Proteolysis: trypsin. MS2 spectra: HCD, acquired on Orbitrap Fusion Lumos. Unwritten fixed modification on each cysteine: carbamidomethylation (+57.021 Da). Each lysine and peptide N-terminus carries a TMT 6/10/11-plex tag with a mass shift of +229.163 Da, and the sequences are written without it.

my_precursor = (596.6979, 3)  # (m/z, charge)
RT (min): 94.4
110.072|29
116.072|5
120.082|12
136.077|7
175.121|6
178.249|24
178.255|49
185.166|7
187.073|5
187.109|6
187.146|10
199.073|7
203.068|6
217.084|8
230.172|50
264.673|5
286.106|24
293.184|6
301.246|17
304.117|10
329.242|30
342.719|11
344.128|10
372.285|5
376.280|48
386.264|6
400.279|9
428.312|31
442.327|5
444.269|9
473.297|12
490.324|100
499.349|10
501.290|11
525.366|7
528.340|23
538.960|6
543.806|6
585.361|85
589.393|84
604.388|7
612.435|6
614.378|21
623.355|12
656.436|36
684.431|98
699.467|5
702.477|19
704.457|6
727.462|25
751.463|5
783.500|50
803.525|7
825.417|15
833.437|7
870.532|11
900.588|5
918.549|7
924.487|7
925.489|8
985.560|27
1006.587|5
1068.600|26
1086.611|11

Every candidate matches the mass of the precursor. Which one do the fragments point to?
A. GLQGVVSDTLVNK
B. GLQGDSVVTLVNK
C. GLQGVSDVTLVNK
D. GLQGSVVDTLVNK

Option A, GLQGVVSDTLVNK. Count the b and y ions that match: 14 for A, 10 for B, 11 for C and 12 for D.

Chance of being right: 99%
Ion assignments:
m/z 376.280: y_1
m/z 490.324: y_2
m/z 589.393: y_3
m/z 702.477: y_4
m/z 803.525: y_5
m/z 918.549: y_6
m/z 400.279: b_2
m/z 528.340: b_3
m/z 585.361: b_4
m/z 684.431: b_5
m/z 783.500: b_6
m/z 870.532: b_7
m/z 985.560: b_8
m/z 1086.611: b_9
m/z 473.297: y_2-NH3
m/z 1068.600: b_9-H2O
m/z 372.285: a_2
m/z 656.436: a_5
m/z 187.109: int(VS)
m/z 199.073: int(DT-H2O)
m/z 203.068: int(SD)
m/z 217.084: int(DT)
m/z 286.106: int(SDT-H2O)
m/z 304.117: int(SDT)
m/z 230.172: intact tag